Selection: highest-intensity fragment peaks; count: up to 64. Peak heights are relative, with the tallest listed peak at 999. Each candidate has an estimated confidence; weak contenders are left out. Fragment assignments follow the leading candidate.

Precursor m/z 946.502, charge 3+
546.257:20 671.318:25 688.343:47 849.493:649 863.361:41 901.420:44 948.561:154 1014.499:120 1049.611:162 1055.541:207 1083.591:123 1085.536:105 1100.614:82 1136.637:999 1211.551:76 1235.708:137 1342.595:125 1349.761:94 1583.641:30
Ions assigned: y(10) (1136.637) | y(7) (849.493) | y(9) (1049.611) | y(8) (948.561) | y(11) (1235.708) | b(9) (1014.499) | b(10) (1085.536) | y(12) (1349.761) | b(8) (901.420)
Candidate: VDIDESLEIAQQFNVSTVPTMIIFK, probability 0.90
Molecular formula: C128H205N29O41S; Matched intensity: 76%; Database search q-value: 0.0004; Precursor neutral mass: 2836.484 Da

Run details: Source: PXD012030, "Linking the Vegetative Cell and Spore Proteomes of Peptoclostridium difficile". Derived from Clostridioides difficile 630. Sample details: strain: 630; method: 15N metabolic labelling; ZIC-HILIC fractionation; nanoLC FT-ICR MS/MS. Enzyme used for proteolysis: trypsin.